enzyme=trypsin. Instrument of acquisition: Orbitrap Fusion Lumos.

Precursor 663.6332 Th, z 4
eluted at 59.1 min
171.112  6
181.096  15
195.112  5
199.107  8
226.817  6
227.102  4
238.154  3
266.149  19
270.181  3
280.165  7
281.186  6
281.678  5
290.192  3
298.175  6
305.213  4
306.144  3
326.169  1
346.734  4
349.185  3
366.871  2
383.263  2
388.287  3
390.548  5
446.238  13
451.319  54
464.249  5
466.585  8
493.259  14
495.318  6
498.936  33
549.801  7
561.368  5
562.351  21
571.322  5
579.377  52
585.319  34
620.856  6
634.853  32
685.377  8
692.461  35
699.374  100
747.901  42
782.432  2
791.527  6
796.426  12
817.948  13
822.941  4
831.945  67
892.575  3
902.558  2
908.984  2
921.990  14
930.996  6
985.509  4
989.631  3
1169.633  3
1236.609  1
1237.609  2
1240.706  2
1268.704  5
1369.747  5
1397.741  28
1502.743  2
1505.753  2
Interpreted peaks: int AV = 171.112 | int PT-H2O = 181.096 | int PP = 195.112 | int PT = 199.107 | int EP = 227.102 | int PPA = 266.149 | int PTV-H2O = 280.165 | y2-NH3++ = 281.678 | y2++ = 290.192 | int PTV = 298.175 | cleaved tag = 305.213 | int VEP = 326.169 | y3++ = 346.734 | b7+++ = 366.871 | b8+++ = 390.548 | y1 = 451.319 | int PPAPT = 464.249 | b10+++ = 466.585 | b6++ = 493.259 | y6++ = 495.318 | b11+++ = 498.936 | b7++ = 549.801 | y2-H2O = 561.368 | y2-NH3 = 562.351 | y2 = 579.377 | b8++ = 585.319 | b9++ = 634.853 | y3 = 692.461 | b10++ = 699.374 | b11++ = 747.901 | y4 = 791.527 | b12++ = 796.426 | b13-H2O++ = 822.941 | b13++ = 831.945 | y5 = 892.575 | b15-H2O++ = 921.990 | b15++ = 930.996 | b6 = 985.509 | y6 = 989.631 | b8 = 1169.633 | a9 = 1240.706 | b9 = 1268.704 | a10 = 1369.747 | b10 = 1397.741
Sequence: (+304.21)-TGNRHDLAVEPPAPTVLQK(+304.21)
Conf.: 99%
Modified residues: a TMTpro tag on the N-terminus and a TMTpro tag on K19 | Elemental formula: C105[13C]14H197N29[15N]4O34 | Precursor error: -0.6 ppm | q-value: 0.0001 | Observed mass: 2650.504 Da | Stretches of unproven order: T1-D6